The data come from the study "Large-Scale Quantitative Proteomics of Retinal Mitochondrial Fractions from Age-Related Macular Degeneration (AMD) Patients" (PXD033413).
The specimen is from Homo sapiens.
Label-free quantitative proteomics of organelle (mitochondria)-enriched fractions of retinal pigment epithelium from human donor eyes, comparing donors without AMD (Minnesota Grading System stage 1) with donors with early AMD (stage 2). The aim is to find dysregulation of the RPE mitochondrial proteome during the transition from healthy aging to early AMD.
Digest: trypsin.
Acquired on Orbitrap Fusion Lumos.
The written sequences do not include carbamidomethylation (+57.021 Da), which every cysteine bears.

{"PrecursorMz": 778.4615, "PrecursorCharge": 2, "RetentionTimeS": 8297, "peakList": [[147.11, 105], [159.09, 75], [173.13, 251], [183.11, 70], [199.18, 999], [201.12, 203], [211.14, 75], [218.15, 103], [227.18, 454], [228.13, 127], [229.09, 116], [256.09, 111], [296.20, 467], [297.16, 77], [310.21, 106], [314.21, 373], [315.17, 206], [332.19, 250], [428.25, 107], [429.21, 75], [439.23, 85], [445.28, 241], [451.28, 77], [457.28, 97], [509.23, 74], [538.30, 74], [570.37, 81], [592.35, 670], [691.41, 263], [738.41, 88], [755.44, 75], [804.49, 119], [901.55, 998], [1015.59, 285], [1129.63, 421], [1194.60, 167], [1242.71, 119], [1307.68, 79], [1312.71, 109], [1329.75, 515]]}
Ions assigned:
- 147.11: y1
- 199.18: a2
- 201.12: y2-NH3
- 211.14: int PL
- 218.15: y2
- 227.18: b2
- 228.13: int IN
- 229.09: int NN
- 296.20: b3-H2O
- 310.21: int PLV
- 314.21: b3
- 315.17: y3-NH3
- 332.19: y3
- 428.25: y4-NH3
- 429.21: int SINN
- 439.23: int INNP
- 445.28: y4
- 451.28: y8++
- 457.28: int PLVF
- 592.35: y5
- 691.41: y6
- 804.49: y7
- 901.55: y8
- 1015.59: y9
- 1129.63: y10
- 1242.71: y11
- 1312.71: y12-NH3
- 1329.75: y12
Interpretation: IISINNPLVFLNAK [near certain]
Formula: C73H122N18O19 | Theoretical neutral mass: 1554.9134 Da | Intensity explained: 86% | Bond coverage: 12 of 13 | Protein: Anion exchange transporter (SLC26A7, Q8TE54) | Position in protein: 504-517